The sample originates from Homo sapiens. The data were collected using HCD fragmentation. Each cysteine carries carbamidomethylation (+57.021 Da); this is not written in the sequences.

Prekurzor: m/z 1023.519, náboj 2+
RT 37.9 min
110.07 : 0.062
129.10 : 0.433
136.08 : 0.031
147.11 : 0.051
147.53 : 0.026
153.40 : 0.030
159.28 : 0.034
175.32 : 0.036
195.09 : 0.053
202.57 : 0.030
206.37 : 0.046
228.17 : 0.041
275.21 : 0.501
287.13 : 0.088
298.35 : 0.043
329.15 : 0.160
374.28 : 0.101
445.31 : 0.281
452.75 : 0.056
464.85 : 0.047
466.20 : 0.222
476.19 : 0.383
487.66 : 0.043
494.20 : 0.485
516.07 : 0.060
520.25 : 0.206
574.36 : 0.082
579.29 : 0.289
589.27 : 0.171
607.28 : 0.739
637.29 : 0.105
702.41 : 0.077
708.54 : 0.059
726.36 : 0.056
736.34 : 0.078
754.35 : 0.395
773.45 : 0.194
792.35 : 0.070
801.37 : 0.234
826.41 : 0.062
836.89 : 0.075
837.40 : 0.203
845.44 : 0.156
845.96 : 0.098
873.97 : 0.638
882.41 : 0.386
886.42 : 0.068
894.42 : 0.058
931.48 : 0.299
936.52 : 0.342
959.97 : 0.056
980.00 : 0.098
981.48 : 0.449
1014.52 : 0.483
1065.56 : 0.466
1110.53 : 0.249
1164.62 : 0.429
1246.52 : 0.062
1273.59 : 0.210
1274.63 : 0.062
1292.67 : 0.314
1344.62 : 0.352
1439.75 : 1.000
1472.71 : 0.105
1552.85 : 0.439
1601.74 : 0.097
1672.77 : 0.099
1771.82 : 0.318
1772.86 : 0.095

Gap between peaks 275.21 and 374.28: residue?
The separation is 99.07, consistent with valine (V) at residue mass 99.07.

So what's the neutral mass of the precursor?
Multiplying (m/z − 1.00728) by 2 gives a neutral mass of 2045.023 Da.

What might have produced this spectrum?
SPDGHLFQVEYAQEAVKK
Confidence in the match: high

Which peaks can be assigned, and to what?
147.11 = y1 +K | 275.21 = y2 +K | 374.28 = y3 +V | 445.31 = y4 +A | 574.36 = y5 +E | 702.41 = y6 +Q | 773.45 = y7 +A | 936.52 = y8 +Y | 1065.56 = y9 +E | 1164.62 = y10 +V | 1292.67 = y11 +Q | 1439.75 = y12 +F | 1552.85 = y13 +L | 845.44 = y14²⁺ +H | 873.97 = y15²⁺ +G | 931.48 = y16²⁺ +D | 980.00 = y17²⁺ +P | 494.20 = b5 | 607.28 = b6 +L | 754.35 = b7 +F | 882.41 = b8 +Q | 981.48 = b9 +V | 1110.53 = b10 +E | 1273.59 = b11 +Y | 637.29 = b11²⁺ | 1344.62 = b12 +A | 1601.74 = b14 +QE | 801.37 = b14²⁺ | 1672.77 = b15 +A | 836.89 = b15²⁺ | 1771.82 = b16 +V | 886.42 = b16²⁺ | 129.10 = y1-H2O | 476.19 = b5-H2O | 589.27 = b6-H2O | 736.34 = b7-H2O | 466.20 = a5 | 579.29 = a6 | 726.36 = a7 | 1014.52 = prec-H2O²⁺ | 195.09 = internal GH | 228.17 = internal VK | 329.15 = internal AQE | 520.25 = internal PDGHL | 110.07 = Imm-H | 136.08 = Imm-Y

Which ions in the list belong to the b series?
b5, b6, b7, b8, b9, b10, b11, b12, b14, b15 and b16.

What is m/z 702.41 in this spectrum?
Identity of m/z 702.41: y6 - the last 6 residues (QEAVKK), charge 1+.

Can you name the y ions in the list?
y1, y2, y3, y4, y5, y6, y7, y8, y9, y10, y11, y12, y13, y14, y15, y16 and y17.

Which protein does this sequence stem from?
Proteasome subunit alpha-type 8 (PSMA8, Q8TAA3), residues 13 to 30; number of other genes with the same peptide: 1.